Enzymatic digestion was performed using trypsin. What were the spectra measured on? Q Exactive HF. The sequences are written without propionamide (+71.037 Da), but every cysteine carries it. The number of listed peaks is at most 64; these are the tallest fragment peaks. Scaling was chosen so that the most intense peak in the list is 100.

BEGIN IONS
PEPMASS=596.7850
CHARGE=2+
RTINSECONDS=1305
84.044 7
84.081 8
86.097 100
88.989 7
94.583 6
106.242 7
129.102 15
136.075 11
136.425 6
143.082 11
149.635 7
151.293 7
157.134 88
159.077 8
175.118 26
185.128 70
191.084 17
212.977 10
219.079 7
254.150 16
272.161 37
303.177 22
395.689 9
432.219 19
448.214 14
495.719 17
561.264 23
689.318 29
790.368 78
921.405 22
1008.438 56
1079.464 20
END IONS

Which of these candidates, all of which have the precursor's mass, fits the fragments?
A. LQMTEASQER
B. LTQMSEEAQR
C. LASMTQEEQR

(C)

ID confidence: 99%
Annotated peaks: y1 = 175.118 | y2 = 303.177 | y3 = 432.219 | y4 = 561.264 | y5 = 689.318 | y6 = 790.368 | y6 2+ = 395.689 | y7 = 921.405 | y8 = 1008.438 | b2 = 185.128 | b3 = 272.161 | y8-H2O 2+ = 495.719 | b3-H2O = 254.150 | a2 = 157.134 | int(AS) = 159.077 | int(SM-CO) = 191.084 | int(SM) = 219.079 | immonium E-H2O = 84.044 | immonium L/I = 86.097